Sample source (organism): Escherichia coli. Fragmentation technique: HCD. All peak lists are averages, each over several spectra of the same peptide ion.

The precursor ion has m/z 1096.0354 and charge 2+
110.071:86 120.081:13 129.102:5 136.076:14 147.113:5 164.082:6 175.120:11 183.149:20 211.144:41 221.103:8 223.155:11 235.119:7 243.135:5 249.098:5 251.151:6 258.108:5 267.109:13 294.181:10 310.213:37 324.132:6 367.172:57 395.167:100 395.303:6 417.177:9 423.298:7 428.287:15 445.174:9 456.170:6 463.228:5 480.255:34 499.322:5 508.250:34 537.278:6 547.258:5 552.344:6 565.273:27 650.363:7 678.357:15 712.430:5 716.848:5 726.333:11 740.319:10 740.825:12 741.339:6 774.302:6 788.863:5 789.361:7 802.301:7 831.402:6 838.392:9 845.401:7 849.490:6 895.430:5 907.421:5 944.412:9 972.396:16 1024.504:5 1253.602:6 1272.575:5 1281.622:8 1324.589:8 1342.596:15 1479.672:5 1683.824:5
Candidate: AGEHIGIC(cam)SVC(cam)SAHPLVIEAA
ID confidence: high, 99%
Competing matches: none close
Modified residues: carbamidomethylation on C8 and carbamidomethylation on C11
Theoretical neutral mass: 2190.0562 Da
Share of listed intensity explained: 76%
Order not fixed by the main ion series: A1-E3, S9-V10, C11-A13, V17-A21
Annotation: 712.430 [y7] | 849.490 [y8] | 1683.824 [y16] | 258.108 [b3] | 395.167 [b4] | 508.250 [b5] | 565.273 [b6] | 678.357 [b7] | 838.392 [b8] | 1024.504 [b10] | 1342.596 [b13] | 1479.672 [b14] | 740.319 [b14^2] | 788.863 [b15^2] | 845.401 [b16^2] | 547.258 [b6-H2O] | 907.421 [b9-H2O] | 1324.589 [b13-H2O] | 367.172 [a4] | 480.255 [a5] | 537.278 [a6] | 650.363 [a7] | 183.149 [int PL-CO] | 211.144 [int PL] | 223.155 [int HI-CO] | 235.119 [int HP] | 243.135 [int IE] | 249.098 [int EH-H2O] | 251.151 [int HI] | 267.109 [int EH] | 310.213 [int PLV] | 324.132 [int GEH] | 423.298 [int PLVI] | 456.170 [int C(cam)SAH] | 552.344 [int PLVIE] | 110.071 [immonium H] | 740.825 [b14^2 isotope] | 741.339 [b14^2 2nd isotope] | 789.361 [b15^2 isotope]